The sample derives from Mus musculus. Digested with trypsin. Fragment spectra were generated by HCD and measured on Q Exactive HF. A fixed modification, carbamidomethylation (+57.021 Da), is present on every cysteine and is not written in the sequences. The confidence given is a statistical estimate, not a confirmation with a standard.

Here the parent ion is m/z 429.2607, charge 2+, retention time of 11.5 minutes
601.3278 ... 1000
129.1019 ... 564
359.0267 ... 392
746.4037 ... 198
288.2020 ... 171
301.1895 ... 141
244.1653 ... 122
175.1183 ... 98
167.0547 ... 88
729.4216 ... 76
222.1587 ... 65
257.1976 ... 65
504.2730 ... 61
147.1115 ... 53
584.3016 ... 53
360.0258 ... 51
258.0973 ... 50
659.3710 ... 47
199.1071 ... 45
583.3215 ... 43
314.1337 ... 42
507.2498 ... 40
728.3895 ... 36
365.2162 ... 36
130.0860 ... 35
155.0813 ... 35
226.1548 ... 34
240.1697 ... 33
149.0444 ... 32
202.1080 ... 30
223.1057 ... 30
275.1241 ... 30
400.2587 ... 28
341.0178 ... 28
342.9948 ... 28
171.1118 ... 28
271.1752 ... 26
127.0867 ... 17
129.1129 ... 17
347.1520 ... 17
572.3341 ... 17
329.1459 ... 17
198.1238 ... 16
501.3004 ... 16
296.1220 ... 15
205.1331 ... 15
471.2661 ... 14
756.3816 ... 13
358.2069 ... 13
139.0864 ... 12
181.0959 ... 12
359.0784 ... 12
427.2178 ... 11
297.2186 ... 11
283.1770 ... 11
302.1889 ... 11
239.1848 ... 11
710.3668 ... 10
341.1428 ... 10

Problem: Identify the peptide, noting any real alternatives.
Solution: KKPSELR
How sure: 99%

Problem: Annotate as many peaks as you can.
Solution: imm. R at 129.1129, y1 at 175.1183, b2-H2O at 239.1848, b2-NH3 at 240.1697, b2 at 257.1976, y2-NH3 at 271.1752, y2 at 288.2020, internal-PSE-H2O at 296.1220, internal-PSE at 314.1337, y6++ at 365.2162, internal-PSEL at 427.2178, y4 at 504.2730, y5-H2O at 583.3215, y5-NH3 at 584.3016, y5 at 601.3278, y6 at 729.4216

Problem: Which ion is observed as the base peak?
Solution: The m/z 601.3278 peak is y5, meaning the last 5 residues (PSELR), charge 1+.

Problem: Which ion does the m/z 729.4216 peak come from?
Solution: The annotation at m/z 729.4216 is y6, which stands for the last 6 residues (KPSELR), charge 1+.

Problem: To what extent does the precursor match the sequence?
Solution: Taking 429.2638 as the calculated m/z, the error equals -7.2 ppm.

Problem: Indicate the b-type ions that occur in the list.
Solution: b2.